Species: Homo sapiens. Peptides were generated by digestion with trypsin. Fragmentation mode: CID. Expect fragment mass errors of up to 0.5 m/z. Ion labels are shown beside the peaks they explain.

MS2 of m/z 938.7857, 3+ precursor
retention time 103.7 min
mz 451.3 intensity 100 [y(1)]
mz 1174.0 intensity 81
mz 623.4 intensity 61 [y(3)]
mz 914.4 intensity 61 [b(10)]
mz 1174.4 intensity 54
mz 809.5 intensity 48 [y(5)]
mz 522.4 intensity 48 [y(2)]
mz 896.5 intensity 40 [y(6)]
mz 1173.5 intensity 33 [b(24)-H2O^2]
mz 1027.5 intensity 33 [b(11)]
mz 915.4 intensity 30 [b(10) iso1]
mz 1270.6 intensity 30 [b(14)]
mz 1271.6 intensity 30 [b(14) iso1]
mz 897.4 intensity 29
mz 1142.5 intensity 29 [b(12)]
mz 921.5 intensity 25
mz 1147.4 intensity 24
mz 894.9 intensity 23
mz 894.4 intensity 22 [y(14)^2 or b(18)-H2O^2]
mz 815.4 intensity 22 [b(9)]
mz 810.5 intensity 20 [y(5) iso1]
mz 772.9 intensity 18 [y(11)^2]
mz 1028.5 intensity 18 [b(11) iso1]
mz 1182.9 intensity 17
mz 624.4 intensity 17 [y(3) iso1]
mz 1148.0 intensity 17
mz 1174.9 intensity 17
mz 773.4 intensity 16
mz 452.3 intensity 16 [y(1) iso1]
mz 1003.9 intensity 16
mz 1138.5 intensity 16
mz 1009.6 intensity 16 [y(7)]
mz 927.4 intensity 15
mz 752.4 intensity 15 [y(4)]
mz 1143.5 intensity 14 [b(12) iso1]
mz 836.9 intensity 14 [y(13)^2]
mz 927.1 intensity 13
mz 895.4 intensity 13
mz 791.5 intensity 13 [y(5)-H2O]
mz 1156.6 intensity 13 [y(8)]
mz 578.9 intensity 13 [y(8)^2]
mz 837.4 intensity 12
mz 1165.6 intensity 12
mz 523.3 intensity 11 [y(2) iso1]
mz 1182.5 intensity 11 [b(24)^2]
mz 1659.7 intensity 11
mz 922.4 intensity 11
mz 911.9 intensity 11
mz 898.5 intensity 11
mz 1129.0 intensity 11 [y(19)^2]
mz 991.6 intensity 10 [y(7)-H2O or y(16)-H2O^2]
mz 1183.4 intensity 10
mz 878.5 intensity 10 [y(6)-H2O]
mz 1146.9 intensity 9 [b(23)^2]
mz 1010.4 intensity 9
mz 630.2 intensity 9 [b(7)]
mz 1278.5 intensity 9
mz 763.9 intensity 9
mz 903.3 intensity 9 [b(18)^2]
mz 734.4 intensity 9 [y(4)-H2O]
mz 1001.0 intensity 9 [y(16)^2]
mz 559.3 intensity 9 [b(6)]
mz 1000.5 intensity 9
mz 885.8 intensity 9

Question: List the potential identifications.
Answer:
* AEGSDVANAVLDGADC(cam)IM(ox)LSGETAK(tmtpro) - near certain

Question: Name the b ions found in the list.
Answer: b6, b7, b9, b10, b11, b12, b14, b18, b23 and b24.